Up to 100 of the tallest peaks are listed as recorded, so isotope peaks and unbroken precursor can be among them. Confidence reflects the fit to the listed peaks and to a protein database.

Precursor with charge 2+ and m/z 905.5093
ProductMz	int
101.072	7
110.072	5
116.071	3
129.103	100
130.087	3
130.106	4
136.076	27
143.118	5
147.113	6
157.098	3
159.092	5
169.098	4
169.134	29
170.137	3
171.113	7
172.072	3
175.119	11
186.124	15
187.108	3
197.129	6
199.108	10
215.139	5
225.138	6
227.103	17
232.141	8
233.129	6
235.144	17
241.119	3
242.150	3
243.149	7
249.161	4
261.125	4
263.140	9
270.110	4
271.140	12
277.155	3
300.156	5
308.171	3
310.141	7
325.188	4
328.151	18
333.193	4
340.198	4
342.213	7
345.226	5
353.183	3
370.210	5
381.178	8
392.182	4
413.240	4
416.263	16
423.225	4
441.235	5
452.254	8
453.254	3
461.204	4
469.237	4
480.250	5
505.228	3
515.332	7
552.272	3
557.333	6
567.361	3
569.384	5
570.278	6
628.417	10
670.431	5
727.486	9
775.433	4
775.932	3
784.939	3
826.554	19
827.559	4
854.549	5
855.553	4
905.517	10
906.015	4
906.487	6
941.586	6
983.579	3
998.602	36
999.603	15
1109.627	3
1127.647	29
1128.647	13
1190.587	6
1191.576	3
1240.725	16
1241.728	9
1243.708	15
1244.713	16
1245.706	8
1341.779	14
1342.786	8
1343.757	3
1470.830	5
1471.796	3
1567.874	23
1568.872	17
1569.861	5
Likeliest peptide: GGKPETLEGDVVLVAIGR
ID confidence: 0.99
Mods: none; Elemental formula: C79H136N22O26; Calculated monoisotopic mass: 1808.9996 Da; Error: +2.4 ppm; Matched intensity: 40%; Bonds covered: 15 of 17; Source protein: Dihydrolipoyl dehydrogenase (NCU02407, Q7S477); Position in protein: 294-311; Taxon: Neurospora crassa; Neutral mass: 1809.004 Da; Stretches of unproven order: G1-K3
Interpreted peaks: 175.119 is y(1), 225.138 is b(3)-H2O, 232.141 is y(2), 242.150 is int AIG, 243.149 is b(3), 300.156 is int LEG, 310.141 is int PET-H2O, 328.151 is int PET, 340.198 is b(4), 345.226 is y(3), 416.263 is y(4), 441.235 is int PETL, 515.332 is y(5), 570.278 is int PETLE, 628.417 is y(6), 727.486 is y(7), 775.433 is y(15)-H2O 2+, 775.932 is y(15)-H2O 2+ isotope, 826.554 is y(8), 827.559 is y(8) isotope, 941.586 is y(9), 998.602 is y(10), 999.603 is y(10) isotope, 1109.627 is y(11)-H2O, 1127.647 is y(11), 1128.647 is y(11) isotope, 1240.725 is y(12), 1241.728 is y(12) isotope, 1341.779 is y(13), 1342.786 is y(13) isotope, 1470.830 is y(14), 1567.874 is y(15), 1568.872 is y(15) isotope

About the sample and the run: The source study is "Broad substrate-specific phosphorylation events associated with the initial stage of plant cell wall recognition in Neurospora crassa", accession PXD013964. Derived from Neurospora crassa. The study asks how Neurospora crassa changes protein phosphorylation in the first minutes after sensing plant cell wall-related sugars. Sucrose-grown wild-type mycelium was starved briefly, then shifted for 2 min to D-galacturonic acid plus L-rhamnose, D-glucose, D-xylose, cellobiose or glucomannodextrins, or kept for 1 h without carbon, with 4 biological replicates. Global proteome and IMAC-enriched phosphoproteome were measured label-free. Sample conditions: strain: FGSC 2489; genotype: wild type; medium: Vogel's salts, pre-grown on 2% sucrose; treatment: cellobiose; dose: 0.5%; time: 2 minute. Proteins were cut into peptides with trypsin. Instrument | Q Exactive.